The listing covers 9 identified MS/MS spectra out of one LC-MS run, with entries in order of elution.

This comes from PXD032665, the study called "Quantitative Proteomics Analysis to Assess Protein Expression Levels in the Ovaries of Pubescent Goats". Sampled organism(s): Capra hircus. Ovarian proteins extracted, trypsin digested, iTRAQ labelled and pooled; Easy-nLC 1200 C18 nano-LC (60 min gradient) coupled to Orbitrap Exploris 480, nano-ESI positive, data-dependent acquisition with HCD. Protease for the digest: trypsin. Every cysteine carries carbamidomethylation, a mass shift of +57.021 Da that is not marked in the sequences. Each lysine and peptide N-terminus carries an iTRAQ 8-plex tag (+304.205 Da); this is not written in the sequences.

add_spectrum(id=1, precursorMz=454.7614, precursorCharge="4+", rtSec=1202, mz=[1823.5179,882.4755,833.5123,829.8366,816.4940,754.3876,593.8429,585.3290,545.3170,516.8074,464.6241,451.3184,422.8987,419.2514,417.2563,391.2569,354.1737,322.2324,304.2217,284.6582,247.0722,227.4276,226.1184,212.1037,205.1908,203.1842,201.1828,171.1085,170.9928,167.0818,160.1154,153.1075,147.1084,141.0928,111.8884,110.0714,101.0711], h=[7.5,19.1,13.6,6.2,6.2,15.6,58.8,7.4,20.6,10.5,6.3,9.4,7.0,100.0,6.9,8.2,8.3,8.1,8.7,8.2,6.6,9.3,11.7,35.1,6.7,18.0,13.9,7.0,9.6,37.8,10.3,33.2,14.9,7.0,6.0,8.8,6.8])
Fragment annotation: y1 = 451.3184; y4 = 833.5123; y4 2+ = 417.2563; y6 2+ = 516.8074; y7 2+ = 545.3170; y8 2+ = 593.8429; b1 = 419.2514; y4-NH3 = 816.4940; y8-NH3 2+ = 585.3290; a1 = 391.2569; internal PN = 212.1037; internal QP = 226.1184; internal PGAQ = 354.1737; Q immonium = 101.0711
ID: NPNPGAQPERK, very high, 99%
Backbone bonds with an ion: 6 of 10 | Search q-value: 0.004

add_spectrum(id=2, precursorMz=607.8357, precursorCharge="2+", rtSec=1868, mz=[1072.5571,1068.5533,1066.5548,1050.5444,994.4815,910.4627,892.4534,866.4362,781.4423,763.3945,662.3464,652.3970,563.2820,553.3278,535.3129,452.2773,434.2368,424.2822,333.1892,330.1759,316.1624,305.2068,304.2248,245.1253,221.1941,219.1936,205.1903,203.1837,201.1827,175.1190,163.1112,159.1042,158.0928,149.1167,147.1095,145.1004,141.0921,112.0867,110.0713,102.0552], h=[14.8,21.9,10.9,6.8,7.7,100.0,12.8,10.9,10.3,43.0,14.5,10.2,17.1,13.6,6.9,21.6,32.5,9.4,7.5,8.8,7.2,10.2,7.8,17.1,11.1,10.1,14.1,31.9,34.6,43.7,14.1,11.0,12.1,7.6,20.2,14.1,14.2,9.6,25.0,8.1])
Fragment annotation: y1 = 175.1190; y3 = 333.1892; y4 = 434.2368; y5 = 563.2820; y6 = 662.3464; y7 = 763.3945; b1 = 452.2773; b2 = 553.3278; b3 = 652.3970; b4 = 781.4423; y1-NH3 = 158.0928; y2-NH3 = 245.1253; y3-NH3 = 316.1624; b2-H2O = 535.3129; a1 = 424.2822; E immonium = 102.0552; R-NH3 immonium = 112.0867
ID: FTVETASR, very high, 99%
Backbone bonds with an ion: 6 of 7 | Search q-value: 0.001

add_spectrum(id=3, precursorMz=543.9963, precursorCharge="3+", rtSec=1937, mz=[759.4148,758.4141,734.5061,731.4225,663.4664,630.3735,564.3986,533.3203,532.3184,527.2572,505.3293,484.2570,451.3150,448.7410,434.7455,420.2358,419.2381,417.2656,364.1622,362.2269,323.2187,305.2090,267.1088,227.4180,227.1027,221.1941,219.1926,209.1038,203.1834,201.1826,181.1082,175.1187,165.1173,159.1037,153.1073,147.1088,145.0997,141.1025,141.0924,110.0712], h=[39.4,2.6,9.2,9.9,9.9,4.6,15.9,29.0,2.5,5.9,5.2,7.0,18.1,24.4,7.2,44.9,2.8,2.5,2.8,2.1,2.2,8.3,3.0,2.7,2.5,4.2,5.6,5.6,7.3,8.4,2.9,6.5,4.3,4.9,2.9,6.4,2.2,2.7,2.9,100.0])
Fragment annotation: y1 = 451.3150; y2 = 564.3986; y3 = 663.4664; y4 = 734.5061; b1 = 420.2358; b2 = 533.3203; b3 = 630.3735; b4 = 759.4148; b5 2+ = 448.7410; b6 2+ = 484.2570; a2 = 505.3293; a4 = 731.4225; internal HA-CO = 181.1082; internal HA = 209.1038; internal PE = 227.1027; internal EH = 267.1088; internal PEH = 364.1622; H immonium = 110.0712; whole tag = 305.2090
ID: DLPEHAVLK, very high, 99%
Backbone bonds with an ion: 8 of 8 | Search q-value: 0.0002

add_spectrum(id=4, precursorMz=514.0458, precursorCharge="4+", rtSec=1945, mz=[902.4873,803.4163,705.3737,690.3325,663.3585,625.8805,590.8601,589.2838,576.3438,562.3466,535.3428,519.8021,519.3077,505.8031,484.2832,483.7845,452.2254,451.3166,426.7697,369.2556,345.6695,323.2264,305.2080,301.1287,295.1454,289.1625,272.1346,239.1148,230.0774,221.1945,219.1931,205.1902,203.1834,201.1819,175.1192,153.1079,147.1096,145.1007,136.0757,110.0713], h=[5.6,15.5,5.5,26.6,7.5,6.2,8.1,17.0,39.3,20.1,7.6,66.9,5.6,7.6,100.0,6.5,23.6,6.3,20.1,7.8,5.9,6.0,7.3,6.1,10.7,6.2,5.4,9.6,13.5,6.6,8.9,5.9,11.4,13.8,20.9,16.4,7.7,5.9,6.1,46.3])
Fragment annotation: y1 = 175.1192; y2 = 289.1625; y3 = 452.2254; y4 = 589.2838; y4 2+ = 295.1454; y5 = 690.3325; y5 2+ = 345.6695; y6 = 803.4163; y7 = 902.4873; b1 2+ = 369.2556; b2 2+ = 426.7697; b3 2+ = 484.2832; b4 2+ = 519.8021; b5 2+ = 576.3438; b6 2+ = 625.8805; y2-NH3 = 272.1346; internal TH = 239.1148; internal HY = 301.1287; H immonium = 110.0713; Y immonium = 136.0757
ID: KDDALVITHYNR, very high, 99%
Backbone bonds with an ion: 11 of 11 | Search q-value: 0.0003

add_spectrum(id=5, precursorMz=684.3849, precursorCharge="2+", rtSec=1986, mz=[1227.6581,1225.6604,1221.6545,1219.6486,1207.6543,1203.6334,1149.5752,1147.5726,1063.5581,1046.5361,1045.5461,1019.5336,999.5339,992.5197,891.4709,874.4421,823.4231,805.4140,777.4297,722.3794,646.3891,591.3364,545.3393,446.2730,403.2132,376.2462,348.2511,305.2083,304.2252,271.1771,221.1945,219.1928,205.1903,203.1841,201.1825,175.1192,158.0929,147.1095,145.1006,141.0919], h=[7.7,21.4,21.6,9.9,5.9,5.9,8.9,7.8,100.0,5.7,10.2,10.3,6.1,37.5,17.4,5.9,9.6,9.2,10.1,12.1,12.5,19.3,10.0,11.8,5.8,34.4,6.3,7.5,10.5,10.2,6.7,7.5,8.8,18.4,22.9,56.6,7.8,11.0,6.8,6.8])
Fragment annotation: y1 = 175.1192; y4 = 446.2730; y5 = 545.3393; y6 = 646.3891; y7 = 777.4297; y8 = 891.4709; y9 = 992.5197; b1 = 376.2462; b3 = 591.3364; b4 = 722.3794; b5 = 823.4231; y1-NH3 = 158.0929; y2-NH3 = 271.1771; y8-NH3 = 874.4421; b5-H2O = 805.4140; a1 = 348.2511
ID: ATNMTVSAIR, very high, 99%
Backbone bonds with an ion: 7 of 9 | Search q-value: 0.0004

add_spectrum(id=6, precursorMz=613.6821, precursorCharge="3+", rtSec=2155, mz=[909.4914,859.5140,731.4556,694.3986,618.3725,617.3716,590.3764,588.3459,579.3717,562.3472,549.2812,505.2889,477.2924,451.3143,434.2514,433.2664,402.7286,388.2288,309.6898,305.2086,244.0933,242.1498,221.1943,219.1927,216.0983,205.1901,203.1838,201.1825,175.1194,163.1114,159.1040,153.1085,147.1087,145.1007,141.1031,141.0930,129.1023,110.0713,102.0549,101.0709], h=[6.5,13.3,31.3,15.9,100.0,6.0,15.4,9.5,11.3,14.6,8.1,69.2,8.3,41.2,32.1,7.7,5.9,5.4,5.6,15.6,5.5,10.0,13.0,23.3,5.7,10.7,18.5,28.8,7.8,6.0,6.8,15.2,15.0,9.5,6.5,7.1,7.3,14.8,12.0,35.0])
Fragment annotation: y1 = 451.3143; y2 = 579.3717; y3 = 694.3986; y5 = 909.4914; b1 = 434.2514; b2 = 505.2889; b3 = 618.3725; b4 = 731.4556; b5 = 859.5140; y2-NH3 = 562.3472; y4-H2O 2+ = 402.7286; a2 = 477.2924; a3 = 590.3764; internal SQ = 216.0983; internal LQ = 242.1498; internal QD = 244.0933; Q immonium = 101.0709; E immonium = 102.0549; whole tag = 305.2086
ID: EALLQASQDQK, very high, 99%
Backbone bonds with an ion: 9 of 10 | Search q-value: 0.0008

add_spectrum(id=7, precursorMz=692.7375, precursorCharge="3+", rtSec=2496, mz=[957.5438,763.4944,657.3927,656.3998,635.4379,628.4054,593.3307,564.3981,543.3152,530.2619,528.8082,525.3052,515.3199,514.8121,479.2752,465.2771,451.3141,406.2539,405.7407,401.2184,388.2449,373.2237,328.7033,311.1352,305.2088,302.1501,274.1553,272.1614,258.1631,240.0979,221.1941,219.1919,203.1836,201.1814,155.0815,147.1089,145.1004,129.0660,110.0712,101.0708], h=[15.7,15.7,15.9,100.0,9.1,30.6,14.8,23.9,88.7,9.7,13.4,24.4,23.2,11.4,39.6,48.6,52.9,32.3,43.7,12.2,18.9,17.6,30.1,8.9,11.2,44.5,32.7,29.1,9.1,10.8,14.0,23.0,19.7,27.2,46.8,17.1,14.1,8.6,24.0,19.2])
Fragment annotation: y1 = 451.3141; y2 = 564.3981; y3 = 635.4379; y5 = 763.4944; b1 = 406.2539; b2 = 543.3152; b2 2+ = 272.1614; b3 = 656.3998; b3 2+ = 328.7033; b5 2+ = 405.7407; b6 = 957.5438; b6 2+ = 479.2752; b7 2+ = 528.8082; b8 2+ = 593.3307; b2-H2O = 525.3052; a2 = 515.3199; a3 = 628.4054; internal AG = 129.0660; internal PG = 155.0815; internal PGF = 302.1501; internal PGFV = 401.2184; internal PGFVE = 530.2619; Q immonium = 101.0708; H immonium = 110.0712; whole tag = 305.2088
ID: THLPGFVEQAGALK, very high, 99%
Backbone bonds with an ion: 11 of 13 | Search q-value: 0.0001

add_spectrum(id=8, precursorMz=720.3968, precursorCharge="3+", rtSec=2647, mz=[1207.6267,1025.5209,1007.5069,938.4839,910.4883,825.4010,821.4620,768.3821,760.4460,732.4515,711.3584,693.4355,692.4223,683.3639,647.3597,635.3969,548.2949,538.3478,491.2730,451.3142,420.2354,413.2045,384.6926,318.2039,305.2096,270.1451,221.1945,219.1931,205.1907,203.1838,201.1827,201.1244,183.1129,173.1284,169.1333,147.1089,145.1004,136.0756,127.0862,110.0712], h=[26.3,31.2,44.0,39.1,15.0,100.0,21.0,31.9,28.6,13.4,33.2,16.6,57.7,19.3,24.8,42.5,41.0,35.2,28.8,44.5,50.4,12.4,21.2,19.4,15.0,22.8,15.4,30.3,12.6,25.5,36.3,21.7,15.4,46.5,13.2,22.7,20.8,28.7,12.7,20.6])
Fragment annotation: y1 = 451.3142; y2 = 538.3478; y3 = 635.3969; y3 2+ = 318.2039; y4 = 692.4223; y5 = 821.4620; b1 = 420.2354; b2 = 491.2730; b3 = 548.2949; b4 = 711.3584; b5 = 768.3821; b6 = 825.4010; b7 = 938.4839; b8 = 1025.5209; b8-H2O = 1007.5069; b10-H2O = 1207.6267; a4 = 683.3639; a7 = 910.4883; internal LS-CO = 173.1284; internal LS-H2O = 183.1129; internal LS = 201.1244; Y immonium = 136.0756; whole tag = 305.2096
ID: DAGYGGLSLSIEGPSK, very high, 99%
Backbone bonds with an ion: 13 of 15 | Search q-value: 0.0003

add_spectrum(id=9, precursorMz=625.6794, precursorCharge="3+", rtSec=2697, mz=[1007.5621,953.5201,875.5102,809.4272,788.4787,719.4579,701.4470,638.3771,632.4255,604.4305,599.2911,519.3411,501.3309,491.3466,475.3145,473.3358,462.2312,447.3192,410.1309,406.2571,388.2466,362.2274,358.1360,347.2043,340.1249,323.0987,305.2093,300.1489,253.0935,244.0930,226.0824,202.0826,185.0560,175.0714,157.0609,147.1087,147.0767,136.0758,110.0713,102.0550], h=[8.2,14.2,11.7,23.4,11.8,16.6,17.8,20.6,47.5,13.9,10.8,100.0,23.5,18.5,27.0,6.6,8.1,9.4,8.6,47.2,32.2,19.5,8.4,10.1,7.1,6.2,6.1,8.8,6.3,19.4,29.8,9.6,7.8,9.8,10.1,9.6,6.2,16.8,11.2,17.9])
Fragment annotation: y3 = 347.2043; y4 = 462.2312; y5 = 599.2911; y5 2+ = 300.1489; y7 = 809.4272; b2 = 475.3145; b3 = 638.3771; b6 = 953.5201; a2 = 447.3192; H immonium = 110.0713; Y immonium = 136.0758
ID: GLYLSDIPLHDATR, very high, 99%
Backbone bonds with an ion: 7 of 13 | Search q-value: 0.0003